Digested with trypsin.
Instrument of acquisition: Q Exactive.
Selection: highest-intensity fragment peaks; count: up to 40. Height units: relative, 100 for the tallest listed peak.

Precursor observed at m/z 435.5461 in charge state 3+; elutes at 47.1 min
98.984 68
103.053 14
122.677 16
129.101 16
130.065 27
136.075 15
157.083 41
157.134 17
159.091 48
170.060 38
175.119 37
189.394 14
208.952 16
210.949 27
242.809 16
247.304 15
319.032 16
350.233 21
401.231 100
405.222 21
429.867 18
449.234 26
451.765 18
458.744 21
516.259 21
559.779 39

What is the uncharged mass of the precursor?
It comes to 1303.616 Da, via (m/z − 1.00728) × 3.

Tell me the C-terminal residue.
Arginine (R)

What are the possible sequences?
1) WSDDPVRHHR, 0.99

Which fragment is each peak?
imm(W) = 159.09 | y1 = 175.12 | y6++ = 401.23 | precursor-NH3+++ = 429.87 | y3 = 449.23 | y7++ = 458.74 | y8++ = 516.26 | y9++ = 559.78

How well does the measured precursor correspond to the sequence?
From the calculated m/z, 435.5463, an error of -0.4 ppm follows.

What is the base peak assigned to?
mz=401.231; ion=y6++; description=the last 6 residues (PVRHHR), charge 2+

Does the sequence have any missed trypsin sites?
The peptide has 1, after R7.

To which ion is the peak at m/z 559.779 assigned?
The ion y9++ accounts for m/z 559.779: the last 9 residues (SDDPVRHHR), charge 2+.